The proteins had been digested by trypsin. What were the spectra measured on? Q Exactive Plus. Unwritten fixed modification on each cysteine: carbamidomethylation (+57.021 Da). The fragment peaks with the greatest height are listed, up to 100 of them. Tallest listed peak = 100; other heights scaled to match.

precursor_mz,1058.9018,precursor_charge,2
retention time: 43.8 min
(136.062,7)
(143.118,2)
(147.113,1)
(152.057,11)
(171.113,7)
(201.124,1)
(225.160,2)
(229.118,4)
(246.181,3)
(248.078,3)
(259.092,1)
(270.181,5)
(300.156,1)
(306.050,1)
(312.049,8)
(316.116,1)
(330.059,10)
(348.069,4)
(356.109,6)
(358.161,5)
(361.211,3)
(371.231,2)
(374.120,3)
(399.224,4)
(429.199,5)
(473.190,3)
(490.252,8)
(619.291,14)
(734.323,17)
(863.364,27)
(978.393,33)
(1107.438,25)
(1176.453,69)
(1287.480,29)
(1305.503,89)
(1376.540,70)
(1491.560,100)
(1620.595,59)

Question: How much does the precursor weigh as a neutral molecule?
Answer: Subtract 1.00728 from the m/z and multiply the result by 2: 2115.789 Da.

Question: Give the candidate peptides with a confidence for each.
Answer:
* VAVEEDAES[Phospho]EDEDEEDVK, 0.99

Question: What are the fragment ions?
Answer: y1 (147.113); y2 (246.181); y3 (361.211); y4 (490.252); y5 (619.291); y6 (734.323); y7 (863.364); y8 (978.393); y9 (1107.438); b2 (171.113); b3 (270.181); b4 (399.224); y10-H3PO4 (1176.453); y11-H3PO4 (1305.503); y12-H3PO4 (1376.540); y13-H3PO4 (1491.560); y14-H3PO4 (1620.595); a2 (143.118); a4 (371.231); internal-VE-CO (201.124); internal-VE (229.118); internal-EE (259.092); internal-AVE (300.156); internal-EDA (316.116); internal-EED-H2O (356.109); internal-VEE (358.161); internal-EED (374.120); internal-AVEE (429.199); internal-VEED (473.190)

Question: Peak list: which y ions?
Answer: y1, y2, y3, y4, y5, y6, y7, y8 and y9.